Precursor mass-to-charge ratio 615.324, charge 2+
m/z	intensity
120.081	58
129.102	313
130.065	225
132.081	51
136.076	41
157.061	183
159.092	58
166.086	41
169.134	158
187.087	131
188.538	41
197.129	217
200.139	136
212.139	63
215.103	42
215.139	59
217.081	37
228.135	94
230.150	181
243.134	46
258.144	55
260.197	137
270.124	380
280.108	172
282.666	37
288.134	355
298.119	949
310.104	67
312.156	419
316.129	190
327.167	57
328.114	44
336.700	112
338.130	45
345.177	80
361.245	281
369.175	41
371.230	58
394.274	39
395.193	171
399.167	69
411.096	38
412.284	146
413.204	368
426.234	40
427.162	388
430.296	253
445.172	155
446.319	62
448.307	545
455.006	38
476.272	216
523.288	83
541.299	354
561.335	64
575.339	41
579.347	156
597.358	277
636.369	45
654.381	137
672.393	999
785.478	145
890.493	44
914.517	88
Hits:
1. EWEIPVDTKL, 0.99
Modifications: none; Calculated monoisotopic mass: 1228.6340 Da; Explained intensity: 60%; Protein: Pre-mRNA-processing factor 17 (prp-17, O44729); Protein positions: 433-442; Organism: Caenorhabditis elegans; Measured neutral mass: 1228.633 Da; Residues the ladder does not order: E1-W2, K9-L10
Matched peaks: 260.197 y2; 361.245 y3; 476.272 y4; 575.339 y5; 672.393 y6; 336.700 y6^2; 785.478 y7; 914.517 y8; 316.129 b2; 445.172 b3; 654.381 y6-18; 298.119 b2-18; 427.162 b3-18; 288.134 a2; 169.134 internal PV-28; 197.129 internal PV; 212.139 internal TK-18; 215.103 internal VD; 215.139 internal EI-28; 217.081 internal DT; 230.150 internal TK; 243.134 internal EI; 312.156 internal PVD; 327.167 internal DTK-18; 345.177 internal DTK; 413.204 internal PVDT; 541.299 internal PVDTK; 159.092 Imm-W

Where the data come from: The sample derives from Caenorhabditis elegans. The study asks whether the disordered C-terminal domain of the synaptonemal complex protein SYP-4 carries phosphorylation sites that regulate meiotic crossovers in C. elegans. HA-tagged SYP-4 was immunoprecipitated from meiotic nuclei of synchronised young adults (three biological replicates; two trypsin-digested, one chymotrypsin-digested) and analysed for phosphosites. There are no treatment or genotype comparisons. Sample details: strain: syp-4::ha(ie29); gfp::cosa-1(meIs8); genotype: HA-tagged SYP-4, GFP-tagged COSA-1; material: meiotic nuclei from germline; time: young adult (48 hours after L1); medium: peptone-enriched nematode growth medium with E. coli OP50; treatment: bait: anti-HA antibody (SYP-4::HA); extract: anti-HA immunoprecipitation, in-gel digestion. Digestion of the proteins employed chymotrypsin.